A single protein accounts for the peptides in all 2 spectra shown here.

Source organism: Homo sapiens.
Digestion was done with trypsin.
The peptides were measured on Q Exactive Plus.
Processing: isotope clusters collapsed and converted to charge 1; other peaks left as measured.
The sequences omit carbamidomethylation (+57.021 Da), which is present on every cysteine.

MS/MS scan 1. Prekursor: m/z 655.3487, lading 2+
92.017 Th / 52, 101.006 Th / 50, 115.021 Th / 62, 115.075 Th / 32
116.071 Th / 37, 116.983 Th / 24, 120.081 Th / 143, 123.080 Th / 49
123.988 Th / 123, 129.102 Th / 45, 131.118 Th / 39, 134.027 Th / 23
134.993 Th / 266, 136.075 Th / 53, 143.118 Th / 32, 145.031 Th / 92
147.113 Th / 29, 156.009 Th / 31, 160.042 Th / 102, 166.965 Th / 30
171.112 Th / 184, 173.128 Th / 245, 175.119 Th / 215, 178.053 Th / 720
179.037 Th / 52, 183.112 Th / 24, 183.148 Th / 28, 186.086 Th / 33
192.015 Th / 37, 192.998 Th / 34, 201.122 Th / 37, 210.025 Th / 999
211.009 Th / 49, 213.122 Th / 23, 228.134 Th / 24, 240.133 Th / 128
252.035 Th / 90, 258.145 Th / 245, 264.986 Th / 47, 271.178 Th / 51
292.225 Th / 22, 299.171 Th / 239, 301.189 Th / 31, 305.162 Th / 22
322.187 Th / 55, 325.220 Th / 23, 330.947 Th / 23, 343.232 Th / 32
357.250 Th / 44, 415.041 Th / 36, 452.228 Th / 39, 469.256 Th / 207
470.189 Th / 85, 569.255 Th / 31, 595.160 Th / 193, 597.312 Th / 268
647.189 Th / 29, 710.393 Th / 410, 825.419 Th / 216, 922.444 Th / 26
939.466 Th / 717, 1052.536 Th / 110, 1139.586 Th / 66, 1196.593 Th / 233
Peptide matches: {"LGSLNDLQFFR": "99%"}
Fragment assignments: 120.081 [immonium F], 143.118 [a2], 171.112 [b2], 173.128 [SL-CO internal], 175.119 [y1], 183.112 [SL-H2O internal], 201.122 [SL internal], 228.134 [LN internal], 240.133 [b3-H2O], 258.145 [b3], 305.162 [y2-NH3], 322.187 [y2], 452.228 [y3-NH3], 469.256 [y3], 597.312 [y4], 710.393 [y5], 825.419 [y6], 922.444 [y7-NH3], 939.466 [y7], 1052.536 [y8], 1139.586 [y9], 1196.593 [y10]

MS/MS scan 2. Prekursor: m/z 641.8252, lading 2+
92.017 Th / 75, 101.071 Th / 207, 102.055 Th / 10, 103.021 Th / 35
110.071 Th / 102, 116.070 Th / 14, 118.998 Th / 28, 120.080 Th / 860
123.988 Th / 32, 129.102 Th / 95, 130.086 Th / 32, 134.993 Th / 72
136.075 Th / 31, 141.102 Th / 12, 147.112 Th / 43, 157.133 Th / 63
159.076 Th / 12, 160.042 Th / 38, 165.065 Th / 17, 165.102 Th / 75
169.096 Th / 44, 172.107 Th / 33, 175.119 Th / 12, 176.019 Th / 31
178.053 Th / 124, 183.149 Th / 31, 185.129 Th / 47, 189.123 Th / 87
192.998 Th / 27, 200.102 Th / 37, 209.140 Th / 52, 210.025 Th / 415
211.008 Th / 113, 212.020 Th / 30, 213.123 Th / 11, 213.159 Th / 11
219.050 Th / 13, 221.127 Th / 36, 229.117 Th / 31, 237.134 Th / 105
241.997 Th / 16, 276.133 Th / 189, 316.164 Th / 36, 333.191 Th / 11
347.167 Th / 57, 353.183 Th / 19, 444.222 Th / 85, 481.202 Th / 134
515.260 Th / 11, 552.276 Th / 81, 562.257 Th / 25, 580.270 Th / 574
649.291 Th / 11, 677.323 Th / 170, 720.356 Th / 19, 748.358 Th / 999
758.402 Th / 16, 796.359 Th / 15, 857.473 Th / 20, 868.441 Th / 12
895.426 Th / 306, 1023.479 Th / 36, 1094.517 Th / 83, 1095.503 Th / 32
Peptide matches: {"HVEDVPAFQALG": "99%"}
Fragment assignments: 101.071 [immonium Q], 102.055 [immonium E], 110.071 [immonium H], 120.080 [immonium F], 141.102 [PA-CO internal], 157.133 [AL-CO internal], 169.096 [PA internal], 172.107 [QA-CO internal], 185.129 [AL internal], 189.123 [y2], 200.102 [QA internal], 209.140 [a2], 229.117 [VE internal], 237.134 [b2], 276.133 [FQ internal], 316.164 [PAF internal], 347.167 [AFQ internal], 444.222 [PAFQ internal], 481.202 [b4], 515.260 [PAFQA internal], 552.276 [a5], 562.257 [b5-H2O], 580.270 [b5], 677.323 [b6], 748.358 [b7], 895.426 [b8], 1023.479 [b9], 1094.517 [b10]

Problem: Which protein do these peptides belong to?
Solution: Zinc-alpha-2-glycoprotein (AZGP1, P25311).

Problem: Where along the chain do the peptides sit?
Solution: HVEDVPAFQALG (40-51), LGSLNDLQFFR (50-60).

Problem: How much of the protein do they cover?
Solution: They cover 7% of the protein, 21 of its 298 residues.